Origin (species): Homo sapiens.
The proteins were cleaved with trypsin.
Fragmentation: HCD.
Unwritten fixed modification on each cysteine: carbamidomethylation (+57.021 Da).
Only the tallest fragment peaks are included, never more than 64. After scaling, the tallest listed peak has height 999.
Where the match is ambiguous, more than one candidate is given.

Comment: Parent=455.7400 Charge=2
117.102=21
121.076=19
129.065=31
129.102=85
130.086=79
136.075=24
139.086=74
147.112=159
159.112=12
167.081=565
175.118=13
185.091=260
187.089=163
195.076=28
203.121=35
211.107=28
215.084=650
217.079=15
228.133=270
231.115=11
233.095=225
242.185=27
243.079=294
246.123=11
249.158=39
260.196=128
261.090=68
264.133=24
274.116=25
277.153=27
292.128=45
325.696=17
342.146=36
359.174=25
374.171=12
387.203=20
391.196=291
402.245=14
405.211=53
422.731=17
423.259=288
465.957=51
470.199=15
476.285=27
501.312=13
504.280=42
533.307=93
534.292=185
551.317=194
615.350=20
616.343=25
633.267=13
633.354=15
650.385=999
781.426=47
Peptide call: [Acetyl]-SMVQYLK, probability 90%
Modified residues: acetylation on the N-terminus; From protein: Isoamyl acetate-hydrolyzing esterase 1 homolog (IAH1, Q2TAA2); Protein's organism: Homo sapiens; Neutral mass: 909.465 Da; Order not fixed by the main ion series: none
Fragment ions: 129.10 = y_1-H2O, 130.09 = y_1-NH3, 136.08 = Y immonium, 147.11 = y_1, 203.12 = internal MV-CO, 228.13 = internal VQ, 231.12 = internal MV, 233.10 = a_2, 242.19 = y_2-H2O, 243.08 = b_2-H2O, 249.16 = internal YL-CO, 260.20 = y_2, 261.09 = b_2, 264.13 = internal QY-CO, 277.15 = internal YL, 292.13 = internal QY, 325.70 = y_5^2, 342.15 = b_3-H2O, 359.17 = internal MVQ, 391.20 = internal VQY, 405.21 = internal QYL, 423.26 = y_3, 504.28 = internal VQYL, 533.31 = y_4-H2O, 534.29 = y_4-NH3, 551.32 = y_4, 633.27 = b_5-H2O, 633.35 = y_5-NH3, 650.39 = y_5, 781.43 = y_6